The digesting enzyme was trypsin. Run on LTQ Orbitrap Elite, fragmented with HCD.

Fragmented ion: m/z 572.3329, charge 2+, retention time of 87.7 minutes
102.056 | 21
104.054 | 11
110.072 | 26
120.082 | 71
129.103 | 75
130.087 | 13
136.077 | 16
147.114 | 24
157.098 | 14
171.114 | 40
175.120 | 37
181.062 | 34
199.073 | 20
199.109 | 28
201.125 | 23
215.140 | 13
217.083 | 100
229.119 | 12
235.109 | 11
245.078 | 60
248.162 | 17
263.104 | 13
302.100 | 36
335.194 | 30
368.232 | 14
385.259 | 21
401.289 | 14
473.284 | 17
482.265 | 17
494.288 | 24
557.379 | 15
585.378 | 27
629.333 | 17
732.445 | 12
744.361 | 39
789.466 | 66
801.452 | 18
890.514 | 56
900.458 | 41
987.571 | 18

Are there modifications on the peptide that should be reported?
Modifications to report: none.

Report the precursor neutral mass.
1142.651 Da, the result of (m/z minus 1.00728) times 2.

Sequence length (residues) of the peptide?
Residues: 11.

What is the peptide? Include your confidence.
GVPTGFTVPIR - 99%

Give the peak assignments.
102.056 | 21 unassigned
104.054 | 11 unassigned
110.072 | 26 unassigned
120.082 | 71 immonium F
129.103 | 75 a2
130.087 | 13 unassigned
136.077 | 16 unassigned
147.114 | 24 unassigned
157.098 | 14 b2
171.114 | 40 unassigned
175.120 | 37 y1
181.062 | 34 unassigned
199.073 | 20 unassigned
199.109 | 28 unassigned
201.125 | 23 unassigned
215.140 | 13 unassigned
217.083 | 100 unassigned
229.119 | 12 unassigned
235.109 | 11 unassigned
245.078 | 60 unassigned
248.162 | 17 unassigned
263.104 | 13 unassigned
302.100 | 36 unassigned
335.194 | 30 unassigned
368.232 | 14 y3-NH3
385.259 | 21 y3
401.289 | 14 unassigned
473.284 | 17 unassigned
482.265 | 17 unassigned
494.288 | 24 y9²⁺
557.379 | 15 unassigned
585.378 | 27 y5
629.333 | 17 unassigned
732.445 | 12 y6
744.361 | 39 unassigned
789.466 | 66 y7
801.452 | 18 unassigned
890.514 | 56 y8
900.458 | 41 unassigned
987.571 | 18 y9
Probable second peptide in the scan: DEGVDFFSTK, 2+, precursor 572.76. Ions: y1 147.11, b2 245.08, y2 248.16, b3 302.10, y3 335.19, y4 482.27, y5 629.33, y6 744.36, y8 900.46